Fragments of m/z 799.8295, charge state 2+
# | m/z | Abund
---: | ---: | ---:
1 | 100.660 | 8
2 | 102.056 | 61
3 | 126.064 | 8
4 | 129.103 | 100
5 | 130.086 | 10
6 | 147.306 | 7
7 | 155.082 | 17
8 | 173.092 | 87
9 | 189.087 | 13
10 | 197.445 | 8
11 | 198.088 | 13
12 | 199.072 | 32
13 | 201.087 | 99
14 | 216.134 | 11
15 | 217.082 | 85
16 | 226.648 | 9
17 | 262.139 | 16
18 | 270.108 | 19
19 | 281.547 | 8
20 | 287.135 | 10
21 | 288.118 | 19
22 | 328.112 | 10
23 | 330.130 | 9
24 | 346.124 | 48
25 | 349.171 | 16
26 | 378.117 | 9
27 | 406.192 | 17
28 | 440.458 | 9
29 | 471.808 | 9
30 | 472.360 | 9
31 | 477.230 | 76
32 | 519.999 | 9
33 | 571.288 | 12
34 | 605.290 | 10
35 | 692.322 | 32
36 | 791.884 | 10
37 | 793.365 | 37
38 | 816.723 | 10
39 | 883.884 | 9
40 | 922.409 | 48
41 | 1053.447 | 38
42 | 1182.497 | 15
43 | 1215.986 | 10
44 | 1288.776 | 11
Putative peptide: AESEEMETSQAGSKD
Confidence: firm, 99%
Other possibilities: -
PTMs: none | Chemical formula: C61H99N17O31S | Monoisotopic mass: 1597.6414 Da | Share of listed intensity explained: 73% | Bond coverage: 12 of 14 | Protein match: Heat shock 70 kDa protein 4 (Hspa4, Q61316) | Protein positions: 546-560 | Organism: Mus musculus | Stretches of unproven order: A1-E2, K14-D15
Ions assigned: y2 (262.139) | y3 (349.171) | y4 (406.192) | y5 (477.230) | y6 (605.290) | y7 (692.322) | y8 (793.365) | y9 (922.409) | y10 (1053.447) | y11 (1182.497) | b2 (201.087) | b3 (288.118) | b3-H2O (270.108) | a2 (173.092) | int. TS (189.087) | int. ES-H2O (199.072) | int. SK (216.134) | int. ES (217.082) | int. SQA (287.135) | int. ESE-H2O (328.112) | int. ESE (346.124) | imm. E (102.056)

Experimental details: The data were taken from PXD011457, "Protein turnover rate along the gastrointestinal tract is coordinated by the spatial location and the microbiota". Source organism: Mus musculus. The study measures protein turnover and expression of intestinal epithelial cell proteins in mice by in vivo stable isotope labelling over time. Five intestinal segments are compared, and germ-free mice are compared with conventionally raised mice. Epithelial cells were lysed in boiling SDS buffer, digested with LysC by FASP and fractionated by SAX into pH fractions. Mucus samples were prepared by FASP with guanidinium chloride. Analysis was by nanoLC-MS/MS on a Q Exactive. Experimental condition: treatment: germ-free. Which fragmentation method? HCD.